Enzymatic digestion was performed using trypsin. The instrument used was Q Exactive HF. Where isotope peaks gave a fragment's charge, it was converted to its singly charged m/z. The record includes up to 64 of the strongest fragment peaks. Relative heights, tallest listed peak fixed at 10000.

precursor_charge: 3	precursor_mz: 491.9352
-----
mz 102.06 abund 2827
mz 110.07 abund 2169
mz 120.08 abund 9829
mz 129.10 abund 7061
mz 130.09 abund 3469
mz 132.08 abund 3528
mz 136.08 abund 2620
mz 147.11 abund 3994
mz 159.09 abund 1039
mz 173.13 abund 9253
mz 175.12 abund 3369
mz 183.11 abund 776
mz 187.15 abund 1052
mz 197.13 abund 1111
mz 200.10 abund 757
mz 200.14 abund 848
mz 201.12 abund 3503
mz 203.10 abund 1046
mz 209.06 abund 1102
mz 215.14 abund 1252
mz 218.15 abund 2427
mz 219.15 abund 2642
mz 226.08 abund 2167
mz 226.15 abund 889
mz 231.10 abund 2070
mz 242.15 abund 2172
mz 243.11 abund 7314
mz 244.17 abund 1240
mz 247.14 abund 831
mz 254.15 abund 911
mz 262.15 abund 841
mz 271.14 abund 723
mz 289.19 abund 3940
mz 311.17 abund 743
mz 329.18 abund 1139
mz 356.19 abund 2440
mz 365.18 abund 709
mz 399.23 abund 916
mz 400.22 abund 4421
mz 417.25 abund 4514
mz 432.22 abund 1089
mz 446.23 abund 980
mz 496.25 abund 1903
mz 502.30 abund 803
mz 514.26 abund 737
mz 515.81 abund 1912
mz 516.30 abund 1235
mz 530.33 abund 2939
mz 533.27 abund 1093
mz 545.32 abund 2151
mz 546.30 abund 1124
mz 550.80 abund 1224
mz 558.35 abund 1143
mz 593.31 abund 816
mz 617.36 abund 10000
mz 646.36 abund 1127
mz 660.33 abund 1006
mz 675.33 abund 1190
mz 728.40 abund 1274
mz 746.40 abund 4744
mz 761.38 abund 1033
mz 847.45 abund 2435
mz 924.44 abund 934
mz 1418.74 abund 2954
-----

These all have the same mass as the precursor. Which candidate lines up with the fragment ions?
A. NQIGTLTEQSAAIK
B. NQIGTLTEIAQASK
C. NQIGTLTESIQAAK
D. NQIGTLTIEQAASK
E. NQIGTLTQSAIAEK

C, peptide NQIGTLTESIQAAK.

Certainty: 99%
Interpreted peaks:
102.06  immonium E
129.10  y(1)-H2O
130.09  y(1)-NH3
147.11  y(1)
187.15  int. TL-CO
197.13  int. TL-H2O
200.10  int. QA
200.14  y(2)-H2O
201.12  y(2)-NH3
203.10  int. TE-CO
215.14  int. TL
218.15  y(2)
226.08  b(2)-NH3
231.10  int. TE
242.15  int. QI
243.11  b(2)
271.14  int. QAA
289.19  y(3)
311.17  int. SIQ-H2O
329.18  int. SIQ
356.19  b(3)
399.23  y(4)-H2O
400.22  y(4)-NH3
417.25  y(4)
496.25  b(5)-H2O
514.26  b(5)
530.33  y(5)
550.80  y(11)-H2O++
617.36  y(6)
728.40  b(7)
746.40  y(7)
847.45  y(8)